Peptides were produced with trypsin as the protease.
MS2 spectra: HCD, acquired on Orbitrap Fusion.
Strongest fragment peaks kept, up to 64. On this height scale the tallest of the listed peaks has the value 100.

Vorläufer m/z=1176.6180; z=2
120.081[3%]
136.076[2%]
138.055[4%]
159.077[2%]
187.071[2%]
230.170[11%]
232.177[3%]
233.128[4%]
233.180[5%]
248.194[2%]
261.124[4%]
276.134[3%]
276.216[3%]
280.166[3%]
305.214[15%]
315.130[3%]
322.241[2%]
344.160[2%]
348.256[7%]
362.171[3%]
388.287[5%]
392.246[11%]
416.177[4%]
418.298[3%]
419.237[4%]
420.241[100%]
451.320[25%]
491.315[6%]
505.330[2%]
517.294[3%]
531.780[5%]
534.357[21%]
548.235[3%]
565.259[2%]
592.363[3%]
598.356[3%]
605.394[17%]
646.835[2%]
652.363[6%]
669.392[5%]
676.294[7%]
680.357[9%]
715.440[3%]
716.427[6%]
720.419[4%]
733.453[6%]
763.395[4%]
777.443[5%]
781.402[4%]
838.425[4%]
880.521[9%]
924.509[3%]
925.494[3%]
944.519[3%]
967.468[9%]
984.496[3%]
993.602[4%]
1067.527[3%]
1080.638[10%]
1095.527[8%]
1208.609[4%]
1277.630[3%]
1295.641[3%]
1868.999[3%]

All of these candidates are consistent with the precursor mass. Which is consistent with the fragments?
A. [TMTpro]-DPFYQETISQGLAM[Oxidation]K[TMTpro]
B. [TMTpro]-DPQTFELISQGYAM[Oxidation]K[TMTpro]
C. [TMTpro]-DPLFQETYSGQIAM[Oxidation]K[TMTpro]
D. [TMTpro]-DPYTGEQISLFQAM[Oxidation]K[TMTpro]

Pick D, [TMTpro]-DPYTGEQISLFQAM[Oxidation]K[TMTpro].

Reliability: 99%
What each peak is: 120.081 immonium F | 136.076 immonium Y | 159.077 int. TG | 187.071 int. GE | 233.128 int. PY-CO | 261.124 int. PY | 276.134 int. FQ | 305.214 whole tag | 315.130 int. GEQ | 344.160 int. PYT-H2O | 362.171 int. PYT | 392.246 a1 | 416.177 int. TGEQ | 420.241 b1 | 451.320 y1 | 517.294 b2 | 534.357 y2-CH4SO | 548.235 int. PYTGE | 598.356 y2 | 605.394 y3-CH4SO | 652.363 a3 | 669.392 y3 | 676.294 int. PYTGEQ | 680.357 b3 | 733.453 y4-CH4SO | 763.395 b4-H2O | 781.402 b4 | 838.425 b5 | 880.521 y5-CH4SO | 944.519 y5 | 967.468 b6 | 993.602 y6-CH4SO | 1067.527 a7 | 1080.638 y7-CH4SO | 1095.527 b7 | 1208.609 b8 | 1277.630 b9-H2O | 1295.641 b9 | 1868.999 y14-CH4SO